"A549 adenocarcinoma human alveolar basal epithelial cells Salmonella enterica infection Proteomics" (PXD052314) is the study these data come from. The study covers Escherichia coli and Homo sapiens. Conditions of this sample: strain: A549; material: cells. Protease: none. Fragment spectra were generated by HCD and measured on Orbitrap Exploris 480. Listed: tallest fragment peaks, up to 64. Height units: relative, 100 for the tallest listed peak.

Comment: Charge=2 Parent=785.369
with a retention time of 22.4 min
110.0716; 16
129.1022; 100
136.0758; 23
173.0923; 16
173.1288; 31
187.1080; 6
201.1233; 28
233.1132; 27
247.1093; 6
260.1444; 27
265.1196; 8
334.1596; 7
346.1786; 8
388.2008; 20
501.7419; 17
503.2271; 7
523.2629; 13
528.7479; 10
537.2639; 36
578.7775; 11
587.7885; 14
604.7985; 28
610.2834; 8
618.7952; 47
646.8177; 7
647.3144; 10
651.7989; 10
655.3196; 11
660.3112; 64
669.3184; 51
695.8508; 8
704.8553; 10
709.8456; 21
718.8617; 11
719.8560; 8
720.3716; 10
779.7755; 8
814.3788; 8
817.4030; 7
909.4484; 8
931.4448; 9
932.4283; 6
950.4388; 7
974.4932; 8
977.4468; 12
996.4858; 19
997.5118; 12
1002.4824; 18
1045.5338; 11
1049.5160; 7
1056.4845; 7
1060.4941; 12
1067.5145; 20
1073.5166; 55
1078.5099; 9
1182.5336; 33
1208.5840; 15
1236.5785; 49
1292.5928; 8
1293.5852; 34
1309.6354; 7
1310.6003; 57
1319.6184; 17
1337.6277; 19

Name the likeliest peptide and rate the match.
MKQDASRNAAYTVD (confidence 0.99)

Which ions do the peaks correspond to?
233.1132 [y2 +VD]; 334.1596 [y3 +T]; 909.4484 [y8]; 996.4858 [y9 +S]; 1067.5145 [y10 +A]; 1182.5336 [y11 +D]; 1310.6003 [y12 +Q]; 719.8560 [y13(2+) +K]; 260.1444 [b2 +MK]; 388.2008 [b3 +Q]; 503.2271 [b4 +D]; 817.4030 [b7 +ASR]; 931.4448 [b8 +N]; 1002.4824 [b9 +A]; 501.7419 [b9(2+)]; 1073.5166 [b10 +A]; 537.2639 [b10(2+)]; 1236.5785 [b11 +Y]; 618.7952 [b11(2+)]; 1337.6277 [b12 +T]; 669.3184 [b12(2+)]; 718.8617 [b13(2+) +V]; 1049.5160 [y10-H2O]; 1292.5928 [y12-H2O]; 1293.5852 [y12-NH3]; 1056.4845 [b10-NH3]; 528.7479 [b10-NH3(2+)]; 610.2834 [b11-NH3(2+)]; 1319.6184 [b12-H2O]; 660.3112 [b12-H2O(2+)]; 709.8456 [b13-H2O(2+)]; 1208.5840 [a11]; 1309.6354 [a12]; 173.1288 [int TV-CO]; 201.1233 [int TV]; 247.1093 [int YT-H2O]; 265.1196 [int YT]; 136.0758 [immonium Y]

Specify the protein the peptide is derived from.
Nucleoporin Nup37 (NUP37, Q8NFH4, Homo sapiens), residues 1 to 14.

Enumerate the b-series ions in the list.
b2, b3, b4, b7, b8, b9, b10, b11, b12 and b13.